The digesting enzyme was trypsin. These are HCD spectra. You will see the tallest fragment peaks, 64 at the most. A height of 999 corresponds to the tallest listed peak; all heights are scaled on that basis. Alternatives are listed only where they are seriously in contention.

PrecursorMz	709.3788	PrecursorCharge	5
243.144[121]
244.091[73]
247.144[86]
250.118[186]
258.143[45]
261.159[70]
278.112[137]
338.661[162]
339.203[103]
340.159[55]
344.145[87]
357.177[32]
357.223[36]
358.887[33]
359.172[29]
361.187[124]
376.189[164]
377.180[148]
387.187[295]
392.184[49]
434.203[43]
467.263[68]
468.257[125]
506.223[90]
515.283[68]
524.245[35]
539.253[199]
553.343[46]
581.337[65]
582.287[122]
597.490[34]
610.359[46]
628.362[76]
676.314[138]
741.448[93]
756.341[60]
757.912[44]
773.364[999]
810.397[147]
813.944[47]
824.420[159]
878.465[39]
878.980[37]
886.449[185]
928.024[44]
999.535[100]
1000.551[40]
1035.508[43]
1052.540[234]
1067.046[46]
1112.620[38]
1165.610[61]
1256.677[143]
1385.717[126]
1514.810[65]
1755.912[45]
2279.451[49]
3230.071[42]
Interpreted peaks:
mz,ion
376.19,y3
539.25,y4
676.31,y5
338.66,y5++
773.36,y6
387.19,y6++
886.45,y7
999.54,y8
1112.62,y9
1256.68,y11
1385.72,y12
813.94,y14++
1755.91,y15
878.47,y15++
928.02,y16++
243.14,b2
468.26,b4
581.34,b5
824.42,b7
1052.54,b9
1165.61,b10
359.17,y3-NH3
756.34,y6-NH3
1000.55,y17-H2O++
1035.51,b9-NH3
553.34,a5
244.09,QD internal
247.14,FV internal
250.12,NY-CO internal
258.14,KE internal
261.16,IF internal
278.11,NY internal
339.20,PQL internal
340.16,NPQ internal
344.15,DLD internal
357.18,LQD internal
361.19,FVN internal
377.18,VNY internal
506.22,NYVE internal
524.25,FVNY internal
582.29,PQLQD internal
ID: KNPQLQDLDIFVNYVEIKEGSLLLPHYNSR
P(correct): 0.99
Modified residues: none | Molecular formula: C161H252N42O48 | Monoisotopic mass: 3541.8569 Da | Matched intensity: 84% | Backbone bonds with an ion: 18 of 29 | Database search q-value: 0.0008 | Order not shown by the fragments: K1-N2, P3-Q4, Q6-D7, L8-D9, F11-Y14, I17-K18, G20-S21, N28-R30